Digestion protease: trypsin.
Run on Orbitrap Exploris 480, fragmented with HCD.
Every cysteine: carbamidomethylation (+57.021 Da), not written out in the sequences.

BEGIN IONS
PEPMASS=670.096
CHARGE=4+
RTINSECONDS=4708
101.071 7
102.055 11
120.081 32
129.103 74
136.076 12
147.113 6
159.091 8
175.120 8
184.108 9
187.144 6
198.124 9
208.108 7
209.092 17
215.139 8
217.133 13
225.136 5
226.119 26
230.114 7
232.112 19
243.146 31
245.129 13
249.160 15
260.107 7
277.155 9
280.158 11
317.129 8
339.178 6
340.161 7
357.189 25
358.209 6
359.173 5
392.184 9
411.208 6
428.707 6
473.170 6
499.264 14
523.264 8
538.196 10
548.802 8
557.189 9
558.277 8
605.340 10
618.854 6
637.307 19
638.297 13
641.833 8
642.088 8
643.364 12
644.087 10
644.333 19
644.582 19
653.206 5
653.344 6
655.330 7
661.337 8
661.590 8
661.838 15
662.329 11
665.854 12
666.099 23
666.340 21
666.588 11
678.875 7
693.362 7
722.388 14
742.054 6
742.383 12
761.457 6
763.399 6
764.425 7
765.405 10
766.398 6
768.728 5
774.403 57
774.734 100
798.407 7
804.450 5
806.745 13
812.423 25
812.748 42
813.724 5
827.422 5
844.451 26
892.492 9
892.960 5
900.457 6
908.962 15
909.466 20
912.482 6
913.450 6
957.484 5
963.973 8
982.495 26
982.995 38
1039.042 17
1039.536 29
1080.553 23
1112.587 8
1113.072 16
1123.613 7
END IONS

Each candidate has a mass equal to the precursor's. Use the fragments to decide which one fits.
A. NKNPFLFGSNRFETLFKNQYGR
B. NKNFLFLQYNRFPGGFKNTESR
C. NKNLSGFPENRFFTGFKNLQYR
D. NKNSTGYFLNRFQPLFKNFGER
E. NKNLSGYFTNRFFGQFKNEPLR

A

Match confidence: 0.99
What each peak is:
774.734: y19(3+)+i
774.403: y19(3+)
982.995: y16(2+)+i
120.081: F immonium
243.146: b2
1039.536: y17(2+)+i
226.119: b2-17
844.451: b7-17
982.495: y16(2+)
812.423: y20(3+)
357.189: b3
909.466: y15(2+)+i
637.307: y5
1039.042: y17(2+)
908.962: y15(2+)
136.076: Y immonium
742.383: y18(3+)+i
102.055: E immonium
765.405: y6
1112.587: y18(2+)
175.120: y1
523.264: y4
101.071: Q immonium
655.330: y16(3+)
340.161: b3-17
339.178: b3-18
742.054: y18(3+)
912.482: y7
359.173: internal NPF
225.136: b2-18